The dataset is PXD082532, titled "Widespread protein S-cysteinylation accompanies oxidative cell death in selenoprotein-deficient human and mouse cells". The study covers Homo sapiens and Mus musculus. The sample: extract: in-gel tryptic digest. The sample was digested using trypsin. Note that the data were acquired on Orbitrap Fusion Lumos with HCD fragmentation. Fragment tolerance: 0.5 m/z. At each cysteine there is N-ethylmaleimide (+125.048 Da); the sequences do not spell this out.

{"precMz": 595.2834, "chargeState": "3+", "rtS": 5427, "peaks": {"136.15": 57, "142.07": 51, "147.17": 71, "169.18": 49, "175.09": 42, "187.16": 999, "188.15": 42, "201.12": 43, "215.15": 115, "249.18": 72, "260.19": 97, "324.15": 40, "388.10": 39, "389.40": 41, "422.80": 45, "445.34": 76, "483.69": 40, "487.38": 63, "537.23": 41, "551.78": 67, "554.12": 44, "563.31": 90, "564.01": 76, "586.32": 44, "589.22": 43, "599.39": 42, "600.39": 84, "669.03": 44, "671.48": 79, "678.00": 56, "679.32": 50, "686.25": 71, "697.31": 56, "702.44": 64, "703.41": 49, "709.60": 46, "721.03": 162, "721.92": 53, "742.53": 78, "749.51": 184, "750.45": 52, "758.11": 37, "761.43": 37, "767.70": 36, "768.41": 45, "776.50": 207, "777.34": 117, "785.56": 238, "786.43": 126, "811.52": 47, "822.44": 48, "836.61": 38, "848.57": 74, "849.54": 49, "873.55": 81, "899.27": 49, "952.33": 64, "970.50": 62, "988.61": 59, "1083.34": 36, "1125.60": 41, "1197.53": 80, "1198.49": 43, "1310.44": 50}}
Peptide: DVESCHDMAALNILK
Match confidence: 99%
Molecular formula: C75H122N20O26S2 | Theoretical neutral mass: 1782.8281 Da | Error: +0.2 ppm | Intensity explained: 47% | Bond coverage: 11 of 14 | Measured neutral mass: 1782.828 Da | Stretches of unproven order: D1-V2, S4-C5, N12-I13
Peak annotations: 147.17 is y1+, 187.16 is a2+, 215.15 is b2+, 260.19 is y2+, 487.38 is y4+, 563.31 is y10++, 600.39 is y5+, 671.48 is y6+, 721.03 is y12++, 742.53 is y7+, 776.50 is y13-H2O++, 785.56 is y13++, 873.55 is y8+, 988.61 is y9+, 1125.60 is y10+